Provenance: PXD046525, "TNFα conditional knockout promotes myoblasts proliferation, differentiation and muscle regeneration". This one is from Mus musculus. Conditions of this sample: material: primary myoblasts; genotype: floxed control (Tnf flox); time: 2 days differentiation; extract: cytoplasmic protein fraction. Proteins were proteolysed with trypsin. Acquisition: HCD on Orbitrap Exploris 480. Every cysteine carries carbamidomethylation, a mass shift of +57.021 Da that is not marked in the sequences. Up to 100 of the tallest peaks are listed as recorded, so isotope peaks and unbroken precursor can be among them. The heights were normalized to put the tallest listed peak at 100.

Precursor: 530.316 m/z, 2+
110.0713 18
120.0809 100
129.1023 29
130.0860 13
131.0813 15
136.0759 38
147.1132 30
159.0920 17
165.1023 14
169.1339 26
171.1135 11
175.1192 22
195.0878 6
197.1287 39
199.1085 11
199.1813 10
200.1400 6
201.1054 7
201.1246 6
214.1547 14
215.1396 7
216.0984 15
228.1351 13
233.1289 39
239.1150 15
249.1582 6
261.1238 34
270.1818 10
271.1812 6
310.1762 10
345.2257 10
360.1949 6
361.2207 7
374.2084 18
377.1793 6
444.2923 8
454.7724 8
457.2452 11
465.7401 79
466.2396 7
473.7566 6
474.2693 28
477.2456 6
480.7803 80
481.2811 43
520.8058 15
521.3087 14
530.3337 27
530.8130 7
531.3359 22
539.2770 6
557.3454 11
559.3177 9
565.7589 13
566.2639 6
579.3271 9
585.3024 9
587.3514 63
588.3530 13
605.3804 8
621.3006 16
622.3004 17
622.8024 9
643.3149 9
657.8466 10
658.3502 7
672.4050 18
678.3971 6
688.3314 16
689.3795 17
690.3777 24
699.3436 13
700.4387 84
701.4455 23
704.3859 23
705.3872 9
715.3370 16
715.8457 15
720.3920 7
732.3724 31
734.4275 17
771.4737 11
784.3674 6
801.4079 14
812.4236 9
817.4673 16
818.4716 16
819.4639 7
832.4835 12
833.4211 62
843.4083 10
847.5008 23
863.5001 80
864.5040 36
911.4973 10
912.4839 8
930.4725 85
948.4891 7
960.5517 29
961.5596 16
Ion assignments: 175.12 -> y1 +R, 345.23 -> y3 +GL, 579.33 -> y5 +FS, 678.40 -> y6 +V, 863.50 -> y8 +KG, 960.55 -> y9 +P, 480.78 -> y9^2, 197.13 -> b2 +VP, 271.18 -> y2-NH3, 169.13 -> a2, 120.08 -> immonium F, 481.28 -> y9^2 M+1, 864.50 -> y8 M+1, 961.56 -> y9 M+1
Top hit: VPKGVFSGLR [90%]
Mods: none; Chemical formula: C49H82N14O12; Share of listed intensity explained: 25%; Backbone bonds with an ion: 6 of 9; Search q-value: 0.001; Protein's organism: Mus musculus; Neutral mass: 1058.617 Da; Residues whose order the peaks leave open: K3-G4, F6-S7, G8-L9